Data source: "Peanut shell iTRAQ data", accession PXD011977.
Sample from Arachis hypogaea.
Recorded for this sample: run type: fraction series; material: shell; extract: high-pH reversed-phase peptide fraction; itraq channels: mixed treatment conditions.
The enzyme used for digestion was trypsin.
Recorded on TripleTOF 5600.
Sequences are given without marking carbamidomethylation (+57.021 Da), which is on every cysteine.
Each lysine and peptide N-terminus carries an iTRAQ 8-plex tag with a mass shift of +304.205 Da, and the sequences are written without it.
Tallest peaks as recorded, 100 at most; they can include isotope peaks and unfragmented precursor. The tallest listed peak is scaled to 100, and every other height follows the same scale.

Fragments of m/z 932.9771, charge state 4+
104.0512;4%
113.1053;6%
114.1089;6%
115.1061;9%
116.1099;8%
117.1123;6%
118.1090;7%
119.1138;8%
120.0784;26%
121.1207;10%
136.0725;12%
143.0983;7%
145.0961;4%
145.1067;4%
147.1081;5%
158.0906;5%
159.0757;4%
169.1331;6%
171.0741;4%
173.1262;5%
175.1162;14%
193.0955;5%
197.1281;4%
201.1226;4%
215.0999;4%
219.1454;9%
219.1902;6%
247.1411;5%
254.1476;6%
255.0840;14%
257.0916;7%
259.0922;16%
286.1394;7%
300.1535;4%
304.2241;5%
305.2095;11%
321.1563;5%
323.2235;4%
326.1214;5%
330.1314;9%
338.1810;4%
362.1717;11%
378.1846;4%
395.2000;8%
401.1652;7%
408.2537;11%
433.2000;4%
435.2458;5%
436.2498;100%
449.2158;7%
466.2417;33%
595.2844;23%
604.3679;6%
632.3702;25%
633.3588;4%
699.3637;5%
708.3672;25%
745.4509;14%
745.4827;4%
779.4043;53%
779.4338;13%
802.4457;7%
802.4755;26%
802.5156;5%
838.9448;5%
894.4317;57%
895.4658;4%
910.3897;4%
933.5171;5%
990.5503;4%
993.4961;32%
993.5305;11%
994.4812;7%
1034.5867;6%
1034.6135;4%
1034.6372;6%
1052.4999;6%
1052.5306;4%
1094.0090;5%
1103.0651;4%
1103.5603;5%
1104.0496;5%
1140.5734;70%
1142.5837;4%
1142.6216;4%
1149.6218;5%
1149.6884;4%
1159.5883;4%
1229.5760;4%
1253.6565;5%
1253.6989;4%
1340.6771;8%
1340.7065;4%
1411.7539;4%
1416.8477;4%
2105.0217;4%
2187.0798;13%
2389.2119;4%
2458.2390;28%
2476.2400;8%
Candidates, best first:
#1 MPVLGMGTSVENRPSNETLASIFVDAIEAGYR, probability 99%
Elemental formula: C155[13C]7H262N43[15N]O52S2
Calculated mass: 3727.8856 Da
Cleavages seen: 21 of 31
Precursor neutral mass: 3727.879 Da
Annotation: b1 436.2498; y10 1140.5734; y8 894.4317; y7 779.4043; y4 466.2417; y9 993.4961; b21-H2O 2458.2390; b5 802.4755; y6 708.3672; b3 632.3702; y5 595.2844; y1 175.1162; b4 745.4509; b18-H2O 2187.0798; internal FVD 362.1717; a1 408.2537; whole tag 305.2095; reporter ion 121.1207; reporter ion 115.1061; y3 395.2000; reporter ion 116.1099; b21 2476.2400; reporter ion 119.1138; y12 1340.6771; internal VDA 286.1394; reporter ion 118.1090; y4-NH3 449.2158; reporter ion 114.1089; reporter ion 113.1053; reporter ion 117.1123; a3 604.3679; internal PV-CO 169.1331; y11 1253.6565; b13^2 838.9448; b18^2 M+1 1103.5603; y1-NH3 158.0906; y2-NH3 321.1563; internal DAI 300.1535; y3-NH3 378.1846; internal GT 159.0757; y2 338.1810; b18^2 1103.0651; internal SI 201.1226; b17^2 1052.5306; b19^2 1159.5883; b7 990.5503; internal PV 197.1281; imm M 104.0512; b20 2389.2119